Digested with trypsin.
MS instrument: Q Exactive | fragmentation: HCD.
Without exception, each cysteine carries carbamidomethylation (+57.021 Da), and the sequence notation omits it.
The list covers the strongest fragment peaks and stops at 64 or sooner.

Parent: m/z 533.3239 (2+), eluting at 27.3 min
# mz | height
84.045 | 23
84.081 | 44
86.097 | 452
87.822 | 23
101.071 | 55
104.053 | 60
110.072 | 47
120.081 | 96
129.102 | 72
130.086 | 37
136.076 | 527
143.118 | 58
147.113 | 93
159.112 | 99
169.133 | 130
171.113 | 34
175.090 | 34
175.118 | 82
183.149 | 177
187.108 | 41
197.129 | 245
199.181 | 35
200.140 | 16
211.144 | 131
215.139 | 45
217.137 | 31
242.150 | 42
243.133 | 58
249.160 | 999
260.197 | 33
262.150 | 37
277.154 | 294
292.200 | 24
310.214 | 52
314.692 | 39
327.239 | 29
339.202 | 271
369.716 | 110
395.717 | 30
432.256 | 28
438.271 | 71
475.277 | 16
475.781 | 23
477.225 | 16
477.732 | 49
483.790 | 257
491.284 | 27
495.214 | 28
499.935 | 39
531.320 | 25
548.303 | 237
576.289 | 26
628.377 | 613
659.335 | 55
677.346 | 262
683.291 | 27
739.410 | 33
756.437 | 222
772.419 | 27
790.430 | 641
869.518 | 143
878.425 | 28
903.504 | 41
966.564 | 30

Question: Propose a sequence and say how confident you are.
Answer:
  VPIQPVAVSR, 99%

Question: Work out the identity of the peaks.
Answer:
immonium Q-NH3 84.045
immonium L/I 86.097
immonium Q 101.071
a2 169.133
y1 175.118
b2 197.129
y2 262.150
b3-H2O 292.200
b3 310.214
y6(2+) 314.692
internal PIQ 339.202
y7-H2O(2+) 369.716
y4 432.256
b4 438.271
y9-NH3(2+) 475.277
y9(2+) 483.790
y5 531.320
y6 628.377
y7-NH3 739.410
y7 756.437
y8 869.518
y9 966.564
Probable second peptide in the scan: YIIEGSGSLK/2 at m/z 533.79, with y1 147.113, y2 260.197, b2 277.154, y5 491.284, y6 548.303, y7 677.346, y8 790.430